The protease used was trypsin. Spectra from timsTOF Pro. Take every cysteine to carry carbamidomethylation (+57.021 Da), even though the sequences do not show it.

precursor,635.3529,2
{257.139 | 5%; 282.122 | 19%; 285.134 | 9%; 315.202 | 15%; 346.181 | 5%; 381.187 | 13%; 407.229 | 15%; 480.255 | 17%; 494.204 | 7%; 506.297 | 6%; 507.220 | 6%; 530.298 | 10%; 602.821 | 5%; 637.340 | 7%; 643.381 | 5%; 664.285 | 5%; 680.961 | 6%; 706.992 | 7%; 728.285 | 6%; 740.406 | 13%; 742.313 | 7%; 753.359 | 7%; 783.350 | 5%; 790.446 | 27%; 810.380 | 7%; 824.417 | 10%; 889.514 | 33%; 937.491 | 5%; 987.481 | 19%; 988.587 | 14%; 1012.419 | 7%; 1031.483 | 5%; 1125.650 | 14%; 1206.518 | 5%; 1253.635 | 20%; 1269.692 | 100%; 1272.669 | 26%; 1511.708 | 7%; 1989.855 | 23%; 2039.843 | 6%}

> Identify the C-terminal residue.
K, that is, lysine.

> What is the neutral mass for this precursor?
The m/z less the proton mass (1.00728), all multiplied by 2, is 1268.691 Da.

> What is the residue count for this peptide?
Peptide length = 12 residues.

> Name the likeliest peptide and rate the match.
GSHVVFISQPAK (0.99)

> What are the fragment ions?
315.202: y3 | 530.298: y5 | 643.381: y6 | 790.446: y7 | 889.514: y8 | 988.587: y9 | 1125.650: y10 | 282.122: b3 | 381.187: b4 | 480.255: b5 | 740.406: b7 | 937.491: b9-H2O | 1269.692: prec
Probable co-eluting peptide: HFYATYGGDIK, 2+, precursor 636.31. Ions: 285.134: b2 | 783.350: b6 | 824.417: y8 | 987.481: y9 | 1012.419: b9